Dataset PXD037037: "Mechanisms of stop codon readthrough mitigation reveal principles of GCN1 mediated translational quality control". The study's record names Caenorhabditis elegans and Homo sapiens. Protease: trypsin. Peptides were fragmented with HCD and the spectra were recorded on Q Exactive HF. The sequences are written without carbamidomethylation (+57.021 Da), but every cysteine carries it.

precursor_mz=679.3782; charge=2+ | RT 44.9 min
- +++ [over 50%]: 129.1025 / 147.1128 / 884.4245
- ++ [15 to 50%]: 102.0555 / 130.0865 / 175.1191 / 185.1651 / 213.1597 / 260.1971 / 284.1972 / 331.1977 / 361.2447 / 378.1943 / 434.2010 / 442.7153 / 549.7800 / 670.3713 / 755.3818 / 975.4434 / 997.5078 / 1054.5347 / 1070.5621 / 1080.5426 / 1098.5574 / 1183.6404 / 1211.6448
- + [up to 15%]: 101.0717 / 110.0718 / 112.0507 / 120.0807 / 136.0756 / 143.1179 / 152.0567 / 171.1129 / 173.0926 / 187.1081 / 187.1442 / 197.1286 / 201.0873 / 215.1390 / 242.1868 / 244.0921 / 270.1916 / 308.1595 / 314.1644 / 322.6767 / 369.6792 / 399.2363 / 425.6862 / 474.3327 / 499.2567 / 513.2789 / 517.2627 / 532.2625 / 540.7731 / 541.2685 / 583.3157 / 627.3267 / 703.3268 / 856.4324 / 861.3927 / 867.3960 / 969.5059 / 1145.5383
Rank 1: RIENNQELTLK
How sure: 0.99
PTMs: none | Molecular formula: C57H100N18O20 | Calculated monoisotopic mass: 1356.7361 Da | Mass error: +4.2 ppm | Cleavages seen: 9 of 10 | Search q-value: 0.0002 | From protein: ZZ-type domain-containing protein (sqst-1, Q22436) | Order taken from the database: R1-I2
Peak labels: [(147.11, "y1"), (260.20, "y2"), (361.24, "y3"), (474.33, "y4"), (270.19, "b2"), (399.24, "b3"), (513.28, "b4"), (627.33, "b5"), (314.16, "b5^2"), (755.38, "b6"), (378.19, "b6^2"), (884.42, "b7"), (442.72, "b7^2"), (997.51, "b8"), (499.26, "b8^2"), (1098.56, "b9"), (549.78, "b9^2"), (1211.64, "b10"), (129.10, "y1-18"), (130.09, "y1-17"), (242.19, "y2-18"), (1183.64, "y10-18"), (369.68, "b6-17^2"), (867.40, "b7-17"), (434.20, "b7-17^2"), (1080.54, "b9-18"), (540.77, "b9-18^2"), (541.27, "b9-17^2"), (856.43, "a7"), (1070.56, "a9"), (670.37, "parent-18^2"), (187.14, "internal LT-28"), (197.13, "internal LT-18"), (215.14, "internal LT"), (244.09, "internal EN"), (101.07, "imm(Q)"), (102.06, "imm(E)")]